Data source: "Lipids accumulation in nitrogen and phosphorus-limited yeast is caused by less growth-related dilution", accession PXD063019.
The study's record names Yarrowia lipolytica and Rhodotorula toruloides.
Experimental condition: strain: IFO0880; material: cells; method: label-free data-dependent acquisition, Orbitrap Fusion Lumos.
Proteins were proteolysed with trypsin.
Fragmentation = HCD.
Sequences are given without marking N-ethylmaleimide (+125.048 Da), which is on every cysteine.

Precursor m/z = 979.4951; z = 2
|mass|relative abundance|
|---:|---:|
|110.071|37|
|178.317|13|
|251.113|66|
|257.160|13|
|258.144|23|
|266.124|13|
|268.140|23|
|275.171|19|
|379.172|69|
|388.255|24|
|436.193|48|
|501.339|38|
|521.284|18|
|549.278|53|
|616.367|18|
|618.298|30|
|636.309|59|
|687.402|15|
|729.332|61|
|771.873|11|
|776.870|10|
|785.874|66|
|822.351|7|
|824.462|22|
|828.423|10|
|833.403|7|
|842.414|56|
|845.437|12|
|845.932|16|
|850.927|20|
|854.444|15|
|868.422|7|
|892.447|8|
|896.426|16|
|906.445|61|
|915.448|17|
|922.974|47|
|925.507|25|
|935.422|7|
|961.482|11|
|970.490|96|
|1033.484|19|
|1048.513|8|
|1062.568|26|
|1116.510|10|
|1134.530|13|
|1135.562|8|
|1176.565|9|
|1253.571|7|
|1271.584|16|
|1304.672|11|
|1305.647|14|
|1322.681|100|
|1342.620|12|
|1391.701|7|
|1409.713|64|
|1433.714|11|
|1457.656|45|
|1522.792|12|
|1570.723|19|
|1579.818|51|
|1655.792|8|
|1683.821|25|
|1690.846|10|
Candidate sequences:
1. [Acetyl]-AHQGLSPYHTHADLLQK [confident]
Monoisotopic mass: 1956.9806 Da
Precursor error: -2.5 ppm
Intensity explained: 88%
Bonds covered: 15 of 16
Observed mass: 1956.976 Da
Order not fixed by the main ion series: P7-Y8
Peaks accounted for: 275.171 -> y2+ | 388.255 -> y3+ | 501.339 -> y4+ | 616.367 -> y5+ | 687.402 -> y6+ | 824.462 -> y7+ | 925.507 -> y8+ | 1062.568 -> y9+ | 1322.681 -> y11+ | 1409.713 -> y12+ | 1522.792 -> y13+ | 1579.818 -> y14+ | 854.444 -> y15++ | 922.974 -> y16++ | 251.113 -> b2+ | 379.172 -> b3+ | 436.193 -> b4+ | 549.278 -> b5+ | 636.309 -> b6+ | 896.426 -> b8+ | 1033.484 -> b9+ | 1134.530 -> b10+ | 1271.584 -> b11+ | 1342.620 -> b12+ | 1457.656 -> b13+ | 729.332 -> b13++ | 785.874 -> b14++ | 1683.821 -> b15+ | 842.414 -> b15++ | 906.445 -> b16++ | 257.160 -> y2-H2O+ | 258.144 -> y2-NH3+ | 1304.672 -> y11-H2O+ | 1305.647 -> y11-NH3+ | 1391.701 -> y12-H2O+ | 1690.846 -> y15-NH3+ | 845.437 -> y15-H2O++ | 845.932 -> y15-NH3++ | 618.298 -> b6-H2O+ | 1116.510 -> b10-H2O+ | 1253.571 -> b11-H2O+ | 776.870 -> b14-H2O++ | 833.403 -> b15-H2O++ | 521.284 -> a5+ | 970.490 -> precursor-H2O++ | 266.124 -> int HQ | 110.071 -> immonium H